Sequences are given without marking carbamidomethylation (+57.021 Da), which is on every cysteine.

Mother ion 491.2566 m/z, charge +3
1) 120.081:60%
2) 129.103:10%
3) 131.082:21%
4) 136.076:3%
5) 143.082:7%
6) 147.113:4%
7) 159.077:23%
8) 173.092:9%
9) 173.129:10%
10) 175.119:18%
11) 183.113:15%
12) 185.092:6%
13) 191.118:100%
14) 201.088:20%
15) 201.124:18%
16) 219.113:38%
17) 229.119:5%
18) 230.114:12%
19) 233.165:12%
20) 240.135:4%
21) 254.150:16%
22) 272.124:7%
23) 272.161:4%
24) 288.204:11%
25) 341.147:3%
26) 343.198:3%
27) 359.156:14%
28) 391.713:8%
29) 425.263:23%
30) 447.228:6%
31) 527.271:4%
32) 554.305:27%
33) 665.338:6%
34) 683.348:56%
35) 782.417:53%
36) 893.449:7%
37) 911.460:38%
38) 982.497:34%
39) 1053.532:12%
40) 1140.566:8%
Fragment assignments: y_1 +R 175.119 | y_2 +L 288.204 | y_3 +H 425.263 | y_4 +E 554.305 | y_5 +E 683.348 | y_6 +V 782.417 | y_6++ 391.713 | y_7 +E 911.460 | y_8 +A 982.497 | y_9 +A 1053.532 | y_9++ 527.271 | y_10 +S 1140.566 | b_2 +AF 219.113 | y_5-H2O 665.338 | y_7-H2O 893.449 | y_7-H2O++ 447.228 | a_2 191.118 | internal SA-CO 131.082 | internal AA 143.082 | internal SA 159.077 | internal AE-CO 173.092 | internal LS-CO 173.129 | internal LS-H2O 183.113 | internal AE 201.088 | internal LS 201.124 | internal EV 229.119 | internal SAA 230.114 | internal LSA-H2O 254.150 | internal AAE 272.124 | internal LSA 272.161 | internal LSAA 343.198 | internal SAAE 359.156 | imm. F 120.081
Proposed peptide: AFLSAAEVEEHLR
Match confidence: 99%
Modifications: none | Monoisotopic mass: 1470.7467 Da | Mass error: +0.9 ppm | Bonds covered: 11 of 12 | From protein: Ketimine reductase mu-crystallin (CRYM, Q14894) | Protein's organism: Homo sapiens | Neutral mass: 1470.748 Da | Residues whose order the peaks leave open: A1-F2

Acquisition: Origin (species): Homo sapiens. Sample conditions: clinical group: histologically normal; time: fetal; material: brain; extract: basic reversed-phase peptide fractionation; method: basic reversed-phase fractionation, LTQ Orbitrap Elite; fraction: 07. The spectra were recorded with HCD fragmentation.